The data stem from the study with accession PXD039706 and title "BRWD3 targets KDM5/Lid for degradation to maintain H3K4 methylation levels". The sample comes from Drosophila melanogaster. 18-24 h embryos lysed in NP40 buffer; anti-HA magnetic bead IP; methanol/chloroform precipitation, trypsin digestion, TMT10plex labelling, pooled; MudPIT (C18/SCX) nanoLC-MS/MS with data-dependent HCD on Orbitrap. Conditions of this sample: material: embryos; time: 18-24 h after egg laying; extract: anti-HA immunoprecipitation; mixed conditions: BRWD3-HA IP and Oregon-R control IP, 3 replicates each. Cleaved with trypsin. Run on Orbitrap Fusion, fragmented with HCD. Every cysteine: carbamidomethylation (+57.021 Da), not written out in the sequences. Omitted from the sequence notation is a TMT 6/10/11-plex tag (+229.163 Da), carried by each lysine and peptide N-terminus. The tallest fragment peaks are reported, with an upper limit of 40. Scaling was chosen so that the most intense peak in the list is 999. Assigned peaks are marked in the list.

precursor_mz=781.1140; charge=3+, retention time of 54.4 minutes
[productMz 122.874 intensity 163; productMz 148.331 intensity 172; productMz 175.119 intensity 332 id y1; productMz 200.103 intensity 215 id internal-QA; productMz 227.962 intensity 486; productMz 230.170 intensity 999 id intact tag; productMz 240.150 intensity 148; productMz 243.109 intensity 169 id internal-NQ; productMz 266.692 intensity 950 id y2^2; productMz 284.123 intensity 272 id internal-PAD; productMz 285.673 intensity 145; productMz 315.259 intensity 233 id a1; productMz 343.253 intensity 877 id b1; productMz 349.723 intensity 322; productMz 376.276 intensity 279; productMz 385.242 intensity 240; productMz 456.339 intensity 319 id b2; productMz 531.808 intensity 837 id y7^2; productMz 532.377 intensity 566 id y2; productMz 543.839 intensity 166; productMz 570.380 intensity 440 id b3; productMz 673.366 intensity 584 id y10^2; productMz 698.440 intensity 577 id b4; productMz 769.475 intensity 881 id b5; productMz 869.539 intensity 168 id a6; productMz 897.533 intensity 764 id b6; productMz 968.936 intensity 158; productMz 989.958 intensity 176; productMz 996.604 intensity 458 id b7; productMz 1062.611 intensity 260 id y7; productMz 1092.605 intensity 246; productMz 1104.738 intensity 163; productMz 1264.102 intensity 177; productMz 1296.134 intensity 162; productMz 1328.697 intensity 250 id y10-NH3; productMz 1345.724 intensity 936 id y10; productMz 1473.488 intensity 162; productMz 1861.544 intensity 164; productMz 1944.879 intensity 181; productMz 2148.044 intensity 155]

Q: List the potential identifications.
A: LINQAQVPADTQSVDKR
P(correct): 0.99